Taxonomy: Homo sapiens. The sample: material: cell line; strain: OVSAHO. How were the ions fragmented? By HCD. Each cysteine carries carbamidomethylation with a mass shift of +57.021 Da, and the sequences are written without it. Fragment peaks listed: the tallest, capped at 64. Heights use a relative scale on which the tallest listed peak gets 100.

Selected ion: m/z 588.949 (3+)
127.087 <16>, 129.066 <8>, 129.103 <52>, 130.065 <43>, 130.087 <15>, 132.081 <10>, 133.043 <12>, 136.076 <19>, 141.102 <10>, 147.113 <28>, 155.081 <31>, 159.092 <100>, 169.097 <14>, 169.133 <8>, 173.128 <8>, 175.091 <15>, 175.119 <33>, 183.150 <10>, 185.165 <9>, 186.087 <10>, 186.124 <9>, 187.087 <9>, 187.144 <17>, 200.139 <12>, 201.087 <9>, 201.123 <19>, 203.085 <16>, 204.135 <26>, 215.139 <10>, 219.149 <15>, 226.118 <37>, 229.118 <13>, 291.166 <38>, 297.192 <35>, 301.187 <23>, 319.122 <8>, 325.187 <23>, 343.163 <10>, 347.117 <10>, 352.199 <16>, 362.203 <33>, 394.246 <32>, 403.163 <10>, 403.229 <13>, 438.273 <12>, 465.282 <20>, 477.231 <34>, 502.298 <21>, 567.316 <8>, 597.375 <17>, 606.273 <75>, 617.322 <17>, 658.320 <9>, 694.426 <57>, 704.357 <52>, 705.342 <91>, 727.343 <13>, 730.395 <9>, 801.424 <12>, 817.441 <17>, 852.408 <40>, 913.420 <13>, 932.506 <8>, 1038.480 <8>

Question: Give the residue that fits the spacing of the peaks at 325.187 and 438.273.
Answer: The match is leucine or isoleucine (L/I): gap 113.086, residue mass 113.084.

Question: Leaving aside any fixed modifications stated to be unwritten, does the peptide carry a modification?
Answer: No.

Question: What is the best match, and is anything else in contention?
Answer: GPAVIECWFVEDASGK (almost certain)

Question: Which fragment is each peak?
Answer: 127.087 (a2), 129.103 (y1-H2O), 130.087 (y1-NH3), 133.043 (immonium C(cam)), 141.102 (int PA-CO), 147.113 (y1), 155.081 (b2), 159.092 (immonium W), 169.097 (int PA), 186.124 (y2-H2O), 201.123 (int VE-CO), 204.135 (y2), 226.118 (b3), 229.118 (int VE), 291.166 (y3), 297.192 (a4), 319.122 (int CW-CO), 325.187 (b4), 347.117 (int CW), 362.203 (y4), 403.163 (int IEC), 438.273 (b5), 477.231 (y5), 567.316 (b6), 606.273 (y6), 705.342 (y7), 727.343 (b7), 852.408 (y8), 913.420 (b8), 1038.480 (y9)
Likely interfering peptide: MALDNLLANLPPAKPGK [z=3] - 203.085 (b2), 301.187 (y3), 597.375 (y6), 658.320 (b6), 694.426 (y7)